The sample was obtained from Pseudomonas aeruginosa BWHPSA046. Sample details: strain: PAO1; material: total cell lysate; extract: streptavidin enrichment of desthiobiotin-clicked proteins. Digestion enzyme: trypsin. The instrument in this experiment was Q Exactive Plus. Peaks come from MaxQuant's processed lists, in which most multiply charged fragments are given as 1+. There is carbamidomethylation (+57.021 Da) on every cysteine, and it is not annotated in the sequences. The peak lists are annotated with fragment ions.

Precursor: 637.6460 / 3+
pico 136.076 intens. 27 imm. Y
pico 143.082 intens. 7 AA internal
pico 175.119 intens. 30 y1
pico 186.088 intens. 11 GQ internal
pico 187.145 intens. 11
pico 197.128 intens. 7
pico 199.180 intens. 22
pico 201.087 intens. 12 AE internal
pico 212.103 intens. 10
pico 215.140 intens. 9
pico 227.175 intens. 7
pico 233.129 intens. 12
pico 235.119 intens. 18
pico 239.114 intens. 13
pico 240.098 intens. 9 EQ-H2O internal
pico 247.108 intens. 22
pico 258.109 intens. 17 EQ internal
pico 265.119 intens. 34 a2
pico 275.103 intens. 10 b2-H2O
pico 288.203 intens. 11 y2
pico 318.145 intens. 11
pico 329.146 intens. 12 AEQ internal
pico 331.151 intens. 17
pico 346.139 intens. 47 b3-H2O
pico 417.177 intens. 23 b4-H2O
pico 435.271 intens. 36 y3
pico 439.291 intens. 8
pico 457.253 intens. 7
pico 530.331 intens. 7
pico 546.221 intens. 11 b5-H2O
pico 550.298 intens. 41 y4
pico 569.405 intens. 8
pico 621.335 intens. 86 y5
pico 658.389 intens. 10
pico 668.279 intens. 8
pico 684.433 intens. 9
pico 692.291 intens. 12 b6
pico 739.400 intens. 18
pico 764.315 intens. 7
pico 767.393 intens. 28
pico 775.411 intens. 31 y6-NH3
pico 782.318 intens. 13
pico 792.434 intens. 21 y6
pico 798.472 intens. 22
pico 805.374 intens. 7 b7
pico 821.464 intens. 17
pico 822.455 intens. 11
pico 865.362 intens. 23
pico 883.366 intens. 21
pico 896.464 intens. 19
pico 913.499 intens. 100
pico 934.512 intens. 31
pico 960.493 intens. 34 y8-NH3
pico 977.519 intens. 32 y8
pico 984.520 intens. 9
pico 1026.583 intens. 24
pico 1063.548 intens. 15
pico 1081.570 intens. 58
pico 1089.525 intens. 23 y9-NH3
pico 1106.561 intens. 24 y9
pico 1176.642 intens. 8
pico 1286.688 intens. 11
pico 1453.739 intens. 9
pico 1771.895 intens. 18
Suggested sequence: EYAAEQIEGQK(carb)ADFIR
Chance of being right: 0.90
Elemental formula: C83H127N23O29
Monoisotopic mass: 1909.9170 Da
Error: -0.4 ppm
Cleavages seen: 9 of 15
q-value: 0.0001
Organism: Pseudomonas aeruginosa
Precursor neutral mass: 1909.916 Da